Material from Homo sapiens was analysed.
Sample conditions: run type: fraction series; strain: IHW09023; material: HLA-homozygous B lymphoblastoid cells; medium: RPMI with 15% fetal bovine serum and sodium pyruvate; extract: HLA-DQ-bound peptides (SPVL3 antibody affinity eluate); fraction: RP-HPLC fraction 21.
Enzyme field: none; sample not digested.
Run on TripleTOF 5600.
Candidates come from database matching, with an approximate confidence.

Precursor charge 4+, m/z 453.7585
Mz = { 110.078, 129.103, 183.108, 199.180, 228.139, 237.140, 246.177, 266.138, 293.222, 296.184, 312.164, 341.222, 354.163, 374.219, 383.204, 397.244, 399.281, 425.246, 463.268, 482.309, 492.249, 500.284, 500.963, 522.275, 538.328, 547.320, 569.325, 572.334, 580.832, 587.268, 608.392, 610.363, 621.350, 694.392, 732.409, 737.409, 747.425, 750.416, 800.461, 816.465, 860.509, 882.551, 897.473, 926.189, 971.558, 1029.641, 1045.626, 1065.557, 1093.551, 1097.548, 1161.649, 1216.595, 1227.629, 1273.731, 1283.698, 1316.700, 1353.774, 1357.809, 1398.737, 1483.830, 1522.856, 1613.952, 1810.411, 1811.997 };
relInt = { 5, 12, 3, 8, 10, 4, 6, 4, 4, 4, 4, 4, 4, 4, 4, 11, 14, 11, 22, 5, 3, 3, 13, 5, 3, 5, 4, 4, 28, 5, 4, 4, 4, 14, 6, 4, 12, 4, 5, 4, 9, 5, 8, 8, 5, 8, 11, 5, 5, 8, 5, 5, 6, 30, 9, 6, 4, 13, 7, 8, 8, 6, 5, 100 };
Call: [Gln->pyro-Glu]-QSLINLDGKLHQHVVK, probability 0.99
Mods: cyclisation to pyroglutamate on the N-terminus
Elemental formula: C81H134N24O23
Share of listed intensity explained: 37%
Backbone bonds with an ion: 11 of 15
Protein match: Type 2 phosphatidylinositol 4,5-bisphosphate 4-phosphatase (PIP4P2, Q8N4L2)
Location: 62-77
Protein's organism: Homo sapiens
Observed mass: 1811.005 Da
Order taken from the database: Q1-S2, G8-K9, H13-V14, V15-K16
Fragment annotation: y2 246.177, y4 482.309, y5 610.363, y6 747.425, y6 2+ 374.219, y7 860.509, y9 1045.626, y10 2+ 580.832, y11 1273.731, y12 2+ 694.392, y12 3+ 463.268, y13 3+ 500.963, y14 1613.952, b4 425.246, y1-H2O 129.103, y13-NH3 1483.830, a4 397.244